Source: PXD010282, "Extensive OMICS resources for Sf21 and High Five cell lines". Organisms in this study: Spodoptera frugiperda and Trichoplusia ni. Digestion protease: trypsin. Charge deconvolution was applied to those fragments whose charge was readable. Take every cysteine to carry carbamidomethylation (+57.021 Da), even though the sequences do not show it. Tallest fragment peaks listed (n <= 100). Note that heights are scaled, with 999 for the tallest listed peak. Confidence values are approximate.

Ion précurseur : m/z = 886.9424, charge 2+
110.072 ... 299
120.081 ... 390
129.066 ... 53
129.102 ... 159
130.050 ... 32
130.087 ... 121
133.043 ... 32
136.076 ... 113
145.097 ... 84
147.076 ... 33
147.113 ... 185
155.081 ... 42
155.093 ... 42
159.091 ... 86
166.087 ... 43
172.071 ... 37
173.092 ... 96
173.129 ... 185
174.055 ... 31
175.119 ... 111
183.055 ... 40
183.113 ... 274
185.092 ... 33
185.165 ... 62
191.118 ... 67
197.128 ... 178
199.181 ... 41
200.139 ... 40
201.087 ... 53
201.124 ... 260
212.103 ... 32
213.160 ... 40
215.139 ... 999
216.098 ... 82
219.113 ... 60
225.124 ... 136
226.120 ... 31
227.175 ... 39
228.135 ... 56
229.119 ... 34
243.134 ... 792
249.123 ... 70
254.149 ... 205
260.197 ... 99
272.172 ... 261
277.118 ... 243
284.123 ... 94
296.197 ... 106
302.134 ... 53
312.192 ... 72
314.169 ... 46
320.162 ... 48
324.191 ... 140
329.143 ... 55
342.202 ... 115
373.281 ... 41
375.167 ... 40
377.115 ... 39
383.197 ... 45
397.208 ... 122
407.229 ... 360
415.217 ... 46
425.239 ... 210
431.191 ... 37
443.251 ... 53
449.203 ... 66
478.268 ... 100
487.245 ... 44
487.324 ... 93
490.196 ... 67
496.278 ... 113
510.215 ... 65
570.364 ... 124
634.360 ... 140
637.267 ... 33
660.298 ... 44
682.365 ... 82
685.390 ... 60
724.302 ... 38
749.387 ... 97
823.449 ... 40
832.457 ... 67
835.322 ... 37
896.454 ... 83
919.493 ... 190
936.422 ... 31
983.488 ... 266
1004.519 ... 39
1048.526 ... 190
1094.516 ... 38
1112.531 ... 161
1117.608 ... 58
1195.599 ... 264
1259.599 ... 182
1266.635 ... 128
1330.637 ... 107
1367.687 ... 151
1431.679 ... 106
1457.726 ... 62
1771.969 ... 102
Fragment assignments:
mz,ion
120.081,Imm-F
129.102,y1-H2O
130.087,y1-NH3
145.097,int. TA-CO
147.113,y1
155.081,int. TA-H2O
173.092,int. TA
173.129,int. VT-CO
183.113,int. VT-H2O
185.165,int. IV-CO
191.118,int. AF-CO
199.181,int. LI-CO
200.139,int. NL-CO
201.124,int. VT
213.160,int. IV
215.139,a2
219.113,int. AF
225.124,b2-H2O
227.175,int. LI
228.135,int. NL
243.134,b2
249.123,int. FE-CO
260.197,y2
277.118,int. FE
320.162,int. TAF
324.191,b3-H2O
342.202,b3
373.281,y3
377.115,int. DM(ox)N
425.239,b4-H2O
443.251,b4
449.203,int. TAFE
487.324,y4
490.196,int. DM(ox)NL
496.278,b5-H2O
570.364,y5-CH4SO
634.360,y5
685.390,y6-CH4SO
749.387,y6
832.457,y7-CH4SO
896.454,y7
919.493,y8-CH4SO
983.488,y8
1048.526,y9-CH4SO
1094.516,y9-H2O
1112.531,y9
1195.599,y10-CH4SO
1259.599,y10
1266.635,y11-CH4SO
1330.637,y11
1367.687,y12-CH4SO
1431.679,y12
Leading candidate: EIVTAFESFDM(ox)NLIK
Probability: 0.99
Mods: oxidation on M11; Elemental formula: C80H125N17O26S; Theoretical neutral mass: 1771.8702 Da; Precursor mass error: +0.0 ppm; Matched intensity: 68%; Cleavages seen: 13 of 14; Neutral mass: 1771.870 Da; Stretches of unproven order: E1-I2